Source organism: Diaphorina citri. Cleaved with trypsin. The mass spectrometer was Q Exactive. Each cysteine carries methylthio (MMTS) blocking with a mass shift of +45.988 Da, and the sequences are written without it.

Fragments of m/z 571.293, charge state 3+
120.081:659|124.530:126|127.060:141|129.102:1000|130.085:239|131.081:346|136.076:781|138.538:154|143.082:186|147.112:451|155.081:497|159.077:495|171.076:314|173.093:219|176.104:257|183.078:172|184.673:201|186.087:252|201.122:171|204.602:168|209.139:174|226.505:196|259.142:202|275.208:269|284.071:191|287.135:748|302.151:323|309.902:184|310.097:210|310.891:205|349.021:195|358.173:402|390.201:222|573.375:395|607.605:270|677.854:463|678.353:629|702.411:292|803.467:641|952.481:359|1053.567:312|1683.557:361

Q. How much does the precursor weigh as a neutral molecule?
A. 1710.857 Da, the result of (m/z minus 1.00728) times 3.

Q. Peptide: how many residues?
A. 16 residues.

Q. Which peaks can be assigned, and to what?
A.
ion	m/z
immonium F	120.08
y1-18	129.10
y1-17	130.09
a2	131.08
immonium Y	136.08
y1	147.11
int. PG	155.08
b2	159.08
int. GQ	186.09
a3	259.14
y2	275.21
b3	287.14
int. PGF	302.15
b4	358.17
y5	573.38
y12(2+)	677.85
y12(2+) M+1	678.35
y6	702.41
y7	803.47
y9	1053.57

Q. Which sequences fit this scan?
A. TGQAPGFSYTEANIKK (prob. 99%)